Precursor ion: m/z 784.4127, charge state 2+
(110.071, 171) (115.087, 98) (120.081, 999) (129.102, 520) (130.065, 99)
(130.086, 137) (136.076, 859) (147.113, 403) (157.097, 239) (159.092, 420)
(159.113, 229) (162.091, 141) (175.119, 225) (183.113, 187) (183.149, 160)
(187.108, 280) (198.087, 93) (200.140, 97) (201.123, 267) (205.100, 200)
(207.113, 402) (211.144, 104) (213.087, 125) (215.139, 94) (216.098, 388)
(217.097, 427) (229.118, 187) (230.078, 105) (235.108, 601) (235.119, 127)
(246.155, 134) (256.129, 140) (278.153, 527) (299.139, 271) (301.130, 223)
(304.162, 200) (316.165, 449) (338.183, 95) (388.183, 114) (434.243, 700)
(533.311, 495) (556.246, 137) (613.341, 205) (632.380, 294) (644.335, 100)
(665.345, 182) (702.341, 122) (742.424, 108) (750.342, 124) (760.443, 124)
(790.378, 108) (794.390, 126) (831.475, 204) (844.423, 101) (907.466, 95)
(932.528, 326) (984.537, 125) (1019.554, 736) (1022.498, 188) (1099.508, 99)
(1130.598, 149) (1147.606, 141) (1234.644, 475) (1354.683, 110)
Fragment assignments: y1 +K at 147.113, y2 +M at 278.153, y4 +GV at 434.243, y5 +V at 533.311, y6 +V at 632.380, y7 +Q at 760.443, y8 +A at 831.475, y9 +T at 932.528, y10 +S at 1019.554, y11 +Q at 1147.606, y12 +S at 1234.644, b2 +FS at 235.108, y1-H2O at 129.102, y1-NH3 at 130.086, b2-H2O at 217.097, b3-H2O at 316.165, b8-H2O at 790.378, a2 at 207.113, internal-VG at 157.097, internal-SV-CO at 159.113, internal-SV at 187.108, internal-SQ-H2O at 198.087, internal-SQ at 216.098, internal-QSTA at 388.183, immonium F at 120.081
Potential peptides:
  FSVSQSTAQVVGVMK, 99%
Mods: none
Molecular formula: C68H114N18O22S
Calculated monoisotopic mass: 1566.8076 Da
Precursor error: +2.1 ppm
Matched intensity: 58%
Bond coverage: 12 of 14

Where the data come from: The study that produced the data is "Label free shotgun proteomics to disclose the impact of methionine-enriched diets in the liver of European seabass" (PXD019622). The sample derives from Dicentrarchus labrax. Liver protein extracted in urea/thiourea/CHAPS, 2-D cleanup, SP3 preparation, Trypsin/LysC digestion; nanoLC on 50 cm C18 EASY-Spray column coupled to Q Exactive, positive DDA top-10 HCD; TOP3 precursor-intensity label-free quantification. The sample: material: liver; time: 85 days of feeding. Proteins were cut into peptides with trypsin. Analysis was carried out on Q Exactive.